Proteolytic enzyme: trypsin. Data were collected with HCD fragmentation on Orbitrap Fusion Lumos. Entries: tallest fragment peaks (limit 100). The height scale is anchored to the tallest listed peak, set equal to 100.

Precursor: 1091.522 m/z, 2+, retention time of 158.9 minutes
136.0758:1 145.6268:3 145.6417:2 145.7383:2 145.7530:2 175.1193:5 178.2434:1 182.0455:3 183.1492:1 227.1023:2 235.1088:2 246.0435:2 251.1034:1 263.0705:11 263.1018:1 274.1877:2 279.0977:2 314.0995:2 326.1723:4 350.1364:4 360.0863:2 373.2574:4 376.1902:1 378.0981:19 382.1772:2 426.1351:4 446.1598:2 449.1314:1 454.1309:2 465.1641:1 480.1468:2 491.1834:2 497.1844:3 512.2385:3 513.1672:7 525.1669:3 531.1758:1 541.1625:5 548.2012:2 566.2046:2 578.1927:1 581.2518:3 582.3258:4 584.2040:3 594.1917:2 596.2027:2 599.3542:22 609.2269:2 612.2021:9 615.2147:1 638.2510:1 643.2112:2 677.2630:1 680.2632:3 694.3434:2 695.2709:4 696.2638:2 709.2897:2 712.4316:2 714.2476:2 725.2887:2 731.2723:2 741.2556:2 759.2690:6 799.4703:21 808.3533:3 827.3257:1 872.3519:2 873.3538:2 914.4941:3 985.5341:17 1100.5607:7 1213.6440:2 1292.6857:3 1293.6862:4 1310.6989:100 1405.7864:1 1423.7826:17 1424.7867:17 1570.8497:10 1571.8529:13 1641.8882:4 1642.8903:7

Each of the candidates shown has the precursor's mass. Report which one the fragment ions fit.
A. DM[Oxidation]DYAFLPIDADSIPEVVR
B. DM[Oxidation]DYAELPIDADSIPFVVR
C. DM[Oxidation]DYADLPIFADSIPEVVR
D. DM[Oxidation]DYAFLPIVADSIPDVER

Choice A, DM[Oxidation]DYAFLPIDADSIPEVVR. Series b and y, matched ions: 20 for A, 9 for B, 14 for C and 13 for D.

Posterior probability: 99%
What each peak is: 175.1193 -> y1+ +R; 274.1877 -> y2+ +V; 373.2574 -> y3+ +V; 599.3542 -> y5+ +PE; 712.4316 -> y6+ +I; 799.4703 -> y7+ +S; 914.4941 -> y8+ +D; 985.5341 -> y9+ +A; 1100.5607 -> y10+ +D; 1213.6440 -> y11+ +I; 1310.6989 -> y12+ +P; 1423.7826 -> y13+ +L; 1570.8497 -> y14+ +F; 1641.8882 -> y15+ +A; 263.0705 -> b2+ +DM[Oxidation]; 378.0981 -> b3+ +D; 541.1625 -> b4+ +Y; 612.2021 -> b5+ +A; 759.2690 -> b6+ +F; 872.3519 -> b7+ +L; 582.3258 -> y5-NH3+; 1292.6857 -> y12-H2O+; 314.0995 -> b3-CH4SO+; 360.0863 -> b3-H2O+; 548.2012 -> b5-CH4SO+; 594.1917 -> b5-H2O+; 695.2709 -> b6-CH4SO+; 741.2556 -> b6-H2O+; 808.3533 -> b7-CH4SO+; 513.1672 -> a4+; 584.2040 -> a5+; 731.2723 -> a6+; 227.1023 -> internal PE; 235.1088 -> internal YA; 251.1034 -> internal DY-CO; 279.0977 -> internal DY; 326.1723 -> internal PID; 350.1364 -> internal DYA; 382.1772 -> internal YAF; 426.1351 -> internal M[Oxidation]DY; 512.2385 -> internal PIDAD; 136.0758 -> imm. Y; 873.3538 -> b7+ M+1; 1293.6862 -> y12-H2O+ M+1; 1424.7867 -> y13+ M+1; 1571.8529 -> y14+ M+1; 1642.8903 -> y15+ M+1